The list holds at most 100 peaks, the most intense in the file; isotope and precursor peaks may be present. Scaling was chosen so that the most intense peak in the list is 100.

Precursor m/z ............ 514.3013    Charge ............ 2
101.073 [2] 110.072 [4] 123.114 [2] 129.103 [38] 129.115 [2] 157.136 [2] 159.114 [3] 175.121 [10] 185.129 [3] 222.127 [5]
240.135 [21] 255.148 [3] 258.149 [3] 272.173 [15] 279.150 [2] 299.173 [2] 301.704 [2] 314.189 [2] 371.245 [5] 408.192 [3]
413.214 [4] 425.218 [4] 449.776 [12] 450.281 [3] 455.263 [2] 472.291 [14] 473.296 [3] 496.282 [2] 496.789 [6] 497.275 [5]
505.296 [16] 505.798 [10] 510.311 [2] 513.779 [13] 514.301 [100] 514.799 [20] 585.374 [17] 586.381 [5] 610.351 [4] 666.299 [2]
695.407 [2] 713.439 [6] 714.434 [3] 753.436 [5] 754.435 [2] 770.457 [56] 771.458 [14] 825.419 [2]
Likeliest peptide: EKGQLTVPR
Conf.: 99%
PTMs: none; Theoretical neutral mass: 1026.5822 Da; Mass error: +5.7 ppm; Protein match: Probable transcriptional regulatory protein DEACI_2344 (DEACI_2344, A0A8S0XXE8); Neutral mass: 1026.588 Da
Assignments: 101.07 immonium Q; 129.12 immonium R; 175.12 y1; 240.14 b2-H2O; 255.15 y2-NH3; 258.15 b2; 272.17 y2; 299.17 int(GQL); 371.25 y3; 425.22 b4-H2O; 449.78 y8²⁺; 450.28 y8²⁺ M+1; 455.26 y4-NH3; 472.29 y4; 473.30 y4 M+1; 505.30 p-H2O²⁺; 505.80 p-H2O²⁺ M+1; 514.30 p²⁺; 514.80 p²⁺ M+1; 585.37 y5; 586.38 y5 M+1; 713.44 y6; 753.44 y7-NH3; 754.44 y7-NH3 M+1; 770.46 y7; 771.46 y7 M+1

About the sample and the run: Sample from Acididesulfobacillus acetoxydans. Conditions of this sample: strain: DSM 29876; material: cells; medium: anoxic basal medium with glycerol and yeast extract; time: mid-exponential phase; treatment: nitrate as electron acceptor (20 mM nitrate). Digestion of the proteins employed trypsin. MS instrument: Orbitrap Exploris 480 | fragmentation: HCD.